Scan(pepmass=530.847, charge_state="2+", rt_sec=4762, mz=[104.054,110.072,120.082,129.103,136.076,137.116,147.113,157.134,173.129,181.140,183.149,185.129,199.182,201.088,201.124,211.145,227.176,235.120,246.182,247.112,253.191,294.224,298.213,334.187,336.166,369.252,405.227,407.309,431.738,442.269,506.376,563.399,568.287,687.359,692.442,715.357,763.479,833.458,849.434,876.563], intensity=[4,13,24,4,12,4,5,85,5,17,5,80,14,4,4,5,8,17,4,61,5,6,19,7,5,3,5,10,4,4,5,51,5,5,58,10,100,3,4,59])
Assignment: ALLAEGVILR[+6.0201] (almost certain)
Formula: C42[13C]6H87N13O13 | Monoisotopic mass: 1059.6748 Da | Matched intensity: 70% | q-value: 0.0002 | Protein's organism: Homo sapiens | Precursor neutral mass: 1059.679 Da | Order not shown by the fragments: A1-L2
Peak identities: {"157.134": "a2+", "181.140": "y1+", "185.129": "b2+", "199.182": "LL-CO internal", "201.088": "AE internal", "227.176": "LL internal", "294.224": "y2+", "298.213": "b3+", "369.252": "b4+", "407.309": "y3+", "506.376": "y4+", "563.399": "y5+", "692.442": "y6+", "763.479": "y7+", "876.563": "y8+"}

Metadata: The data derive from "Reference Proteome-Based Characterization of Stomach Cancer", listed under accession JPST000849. Species sampled: Homo sapiens. Conditions of this sample: strain: SNU-16; material: cells; health: stomach cancer; fraction: fraction 6. The enzyme used for digestion was trypsin. MS2 spectra: HCD, acquired on Q Exactive.